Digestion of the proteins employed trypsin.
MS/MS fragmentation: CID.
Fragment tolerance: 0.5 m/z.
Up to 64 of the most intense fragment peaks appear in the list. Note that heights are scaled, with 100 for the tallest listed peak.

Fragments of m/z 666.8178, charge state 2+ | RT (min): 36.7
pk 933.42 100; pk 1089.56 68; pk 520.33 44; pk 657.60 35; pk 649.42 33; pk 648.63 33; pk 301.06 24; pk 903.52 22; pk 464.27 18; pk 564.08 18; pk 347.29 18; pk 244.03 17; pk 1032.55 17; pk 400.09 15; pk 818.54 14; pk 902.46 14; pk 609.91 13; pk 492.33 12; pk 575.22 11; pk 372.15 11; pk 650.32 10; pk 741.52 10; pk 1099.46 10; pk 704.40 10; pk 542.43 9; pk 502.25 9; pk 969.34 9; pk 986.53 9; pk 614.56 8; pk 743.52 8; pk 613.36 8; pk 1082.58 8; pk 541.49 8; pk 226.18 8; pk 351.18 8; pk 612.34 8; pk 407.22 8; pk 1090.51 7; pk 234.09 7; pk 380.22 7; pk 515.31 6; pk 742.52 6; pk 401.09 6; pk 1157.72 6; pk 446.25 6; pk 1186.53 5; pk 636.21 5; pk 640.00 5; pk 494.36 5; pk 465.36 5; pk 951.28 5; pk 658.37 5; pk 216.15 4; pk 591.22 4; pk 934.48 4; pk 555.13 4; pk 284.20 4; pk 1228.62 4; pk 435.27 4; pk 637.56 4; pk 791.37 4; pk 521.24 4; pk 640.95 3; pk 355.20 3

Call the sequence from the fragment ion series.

Precursor record: m/z 666.8178 | charge 2+ | neutral mass 1331.621 Da.

Reading from the C-terminal end, the y series starts at water plus a proton (19.018):
y2 234.09: +215.07 = maybe K/Q + S, or N + T; order not shown
y3 347.29: +113.20 = L/I
y4 446.25: +98.96 = V
y5 575.22: +128.97 = E
y6 704.40: +129.18 = E
y7 818.54: +114.14 = N
y8 933.42: +114.88 = D
y9 1032.55: +99.13 = V
y10 1089.56: +57.01 = G
Last y ion to whole peptide (MH+): 243.07 = maybe D + K/Q, or E + N, or G + W, or R + S; order not shown

In the b series, reading runs from the N-terminus and begins at a proton (1.007):
b2 244.03: +243.02 = maybe D + K/Q, or E + N, or G + W, or R + S; order not shown
b3 301.06: +57.03 = G
b4 400.09: +99.03 = V
b5 515.31: +115.22 = D
b? 1099.46: +584.15 = a gap, left open
b? 1186.53: +87.07 = S
Remainder from the last b ion to MH+ minus water: 128.09 = K/Q

Combined: [gap 243.02]GVDNEEVLS(K/Q). These steps give only the mass of each gap. Leu and Ile weigh the same, so both are written L.

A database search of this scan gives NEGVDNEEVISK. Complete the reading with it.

- NE: calculated 243.086, observed 243.02
Total: 1331.620 Da calculated, 1331.621 Da from the precursor.

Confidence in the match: near certain
Fragment assignments: 234.09 = y2, 347.29 = y3, 446.25 = y4, 575.22 = y5, 704.40 = y6, 818.54 = y7, 933.42 = y8, 1032.55 = y9, 1089.56 = y10, 609.91 = y11 2+, 244.03 = b2, 301.06 = b3, 400.09 = b4, 515.31 = b5, 1099.46 = b10, 1186.53 = b11, 226.18 = b2-H2O, 284.20 = b3-NH3, 612.34 = b6-NH3, 969.34 = b9-NH3, 372.15 = a4, 657.60 = prec-H2O 2+, 934.48 = y8 isotope, 1090.51 = y10 isotope